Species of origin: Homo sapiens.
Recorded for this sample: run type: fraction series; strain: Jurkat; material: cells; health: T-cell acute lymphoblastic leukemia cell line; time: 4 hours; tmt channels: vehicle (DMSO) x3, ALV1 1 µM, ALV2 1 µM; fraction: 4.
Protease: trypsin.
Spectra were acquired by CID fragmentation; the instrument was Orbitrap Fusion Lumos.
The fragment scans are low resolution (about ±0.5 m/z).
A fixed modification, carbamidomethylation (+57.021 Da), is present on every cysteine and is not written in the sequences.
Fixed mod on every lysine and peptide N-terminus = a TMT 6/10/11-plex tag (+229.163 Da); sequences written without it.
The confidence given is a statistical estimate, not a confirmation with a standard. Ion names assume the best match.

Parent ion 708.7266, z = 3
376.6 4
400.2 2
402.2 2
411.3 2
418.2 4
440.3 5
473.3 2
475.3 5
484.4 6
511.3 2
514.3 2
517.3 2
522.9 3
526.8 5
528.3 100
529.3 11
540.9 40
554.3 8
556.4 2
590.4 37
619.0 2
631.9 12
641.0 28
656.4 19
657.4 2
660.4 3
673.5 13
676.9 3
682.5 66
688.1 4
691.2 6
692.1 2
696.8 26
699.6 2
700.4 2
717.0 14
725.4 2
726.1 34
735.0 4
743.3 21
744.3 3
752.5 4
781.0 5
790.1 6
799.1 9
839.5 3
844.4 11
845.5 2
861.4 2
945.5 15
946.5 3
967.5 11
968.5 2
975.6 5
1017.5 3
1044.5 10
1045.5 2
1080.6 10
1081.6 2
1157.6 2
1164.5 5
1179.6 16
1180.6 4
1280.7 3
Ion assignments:
- 528.3: y4
- 656.4: y5 +Q
- 743.3: y6 +S
- 844.4: y7 +T
- 945.5: y8 +T
- 473.3: y8++
- 1044.5: y9 +V
- 522.9: y9++
- 1157.6: y10 +I
- 440.3: b2 +PI
- 554.3: b3 +N
- 752.5: b5 +PT
- 839.5: b6 +S
- 967.5: b7 +Q
- 1080.6: b8 +I
- 540.9: b8++
- 1179.6: b9 +V
- 590.4: b9++
- 1280.7: b10 +T
- 641.0: b10++
- 735.0: b12++ +TS
- 799.1: b13++ +Q
- 975.6: b16++ +PQQ
- 725.4: y6-H2O
- 631.9: b10-H2O++
- 682.5: b11-H2O++
- 726.1: b12-H2O++
- 529.3: y4 M+1
- 657.4: y5 M+1
- 744.3: y6 M+1
- 845.5: y7 M+1
- 946.5: y8 M+1
- 968.5: b7 M+1
- 1045.5: y9 M+1
- 1081.6: b8 M+1
- 1180.6: b9 M+1
Call: PINPTSQIVTTSQPQQR
Probability correct: 99%
Theoretical neutral mass: 2123.1538 Da | Bonds covered: 12 of 16 | Protein: Protein lin-54 homolog (LIN54, Q6MZP7) | Taxon: Homo sapiens | Order not shown by the fragments: P1-I2, P4-T5, P14-Q16